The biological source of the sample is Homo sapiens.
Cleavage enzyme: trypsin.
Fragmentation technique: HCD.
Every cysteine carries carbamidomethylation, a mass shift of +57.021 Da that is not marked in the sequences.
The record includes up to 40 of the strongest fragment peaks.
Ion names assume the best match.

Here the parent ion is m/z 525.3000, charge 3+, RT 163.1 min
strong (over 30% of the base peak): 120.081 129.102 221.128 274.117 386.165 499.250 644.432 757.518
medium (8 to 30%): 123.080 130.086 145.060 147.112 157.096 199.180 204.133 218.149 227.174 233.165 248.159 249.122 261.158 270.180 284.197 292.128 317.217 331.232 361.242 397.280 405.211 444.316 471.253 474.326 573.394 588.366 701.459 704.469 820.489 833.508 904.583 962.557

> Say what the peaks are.
immonium F = 120.081, y1-H2O = 129.102, y1-NH3 = 130.086, y1 = 147.112, a2 = 157.096, y2 = 218.149, y3 = 331.232, b4 = 386.165, y4 = 444.316, a5 = 471.253, b5 = 499.250, y6 = 704.469, y7 = 833.508, y8 = 962.557

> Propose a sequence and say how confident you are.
{"PSSNLLEQ(+0.98)FILLAK": "near certain, 98%"}

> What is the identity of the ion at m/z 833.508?
The peak at m/z 833.508 is y7: the last 7 residues (QFILLAK), charge 1+.

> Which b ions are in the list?
b4 and b5.

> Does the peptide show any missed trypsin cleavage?
Missed sites: 0.